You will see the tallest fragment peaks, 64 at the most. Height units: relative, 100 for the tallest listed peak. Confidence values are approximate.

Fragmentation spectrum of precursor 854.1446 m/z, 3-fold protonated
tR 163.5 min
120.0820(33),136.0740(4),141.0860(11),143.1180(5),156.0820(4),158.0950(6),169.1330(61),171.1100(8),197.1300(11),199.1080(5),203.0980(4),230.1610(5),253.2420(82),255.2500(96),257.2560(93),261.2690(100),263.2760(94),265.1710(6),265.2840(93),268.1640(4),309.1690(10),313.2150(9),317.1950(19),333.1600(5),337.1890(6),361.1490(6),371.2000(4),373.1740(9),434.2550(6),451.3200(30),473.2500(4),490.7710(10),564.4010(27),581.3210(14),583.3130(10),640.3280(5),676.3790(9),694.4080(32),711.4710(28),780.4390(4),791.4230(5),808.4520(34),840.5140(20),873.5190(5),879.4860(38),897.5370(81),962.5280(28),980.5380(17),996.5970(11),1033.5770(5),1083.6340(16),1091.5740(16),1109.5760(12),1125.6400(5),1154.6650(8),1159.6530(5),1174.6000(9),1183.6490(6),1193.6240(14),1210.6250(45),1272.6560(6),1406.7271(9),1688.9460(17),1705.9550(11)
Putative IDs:
#1 [TMTpro]-EFLNATETPVASVGEFLK[TMTpro] (prob. 99%)
Modifications: a TMTpro tag on the N-terminus and a TMTpro tag on K18; Monoisotopic mass: 2559.4082 Da; Explained intensity: 37%; Bonds covered: 16 of 17; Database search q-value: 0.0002; Neutral mass: 2559.412 Da; Order not fixed by the main ion series: P9-V10
Peaks accounted for: y1 (451.3200) | y2 (564.4010) | y3 (711.4710) | y4 (840.5140) | y5 (897.5370) | y6 (996.5970) | y7 (1083.6340) | y8 (1154.6650) | b1 (434.2550) | b2 (581.3210) | b3 (694.4080) | b4 (808.4520) | b5 (879.4860) | b6 (980.5380) | b7 (1109.5760) | b8 (1210.6250) | b10 (1406.7271) | b4-NH3 (791.4230) | b6-H2O (962.5280) | b7-H2O (1091.5740) | internal PVA (268.1640) | internal SVGE (373.1740) | imm. F (120.0820)

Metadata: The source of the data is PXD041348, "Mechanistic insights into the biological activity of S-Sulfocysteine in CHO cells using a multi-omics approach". Material from Cricetulus griseus was analysed. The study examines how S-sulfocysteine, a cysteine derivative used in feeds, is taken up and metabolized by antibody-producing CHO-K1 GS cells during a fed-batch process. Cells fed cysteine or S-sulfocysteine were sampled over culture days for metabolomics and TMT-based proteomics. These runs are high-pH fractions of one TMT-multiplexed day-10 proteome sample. Recorded for this sample: run type: fraction series; strain: CHO-K1 GS; material: cells; extract: tryptic peptides, high pH reversed-phase fraction; fraction: fraction 3. Proteins were subjected to digestion with trypsin. The mass spectrometer used for acquisition was timsTOF Pro.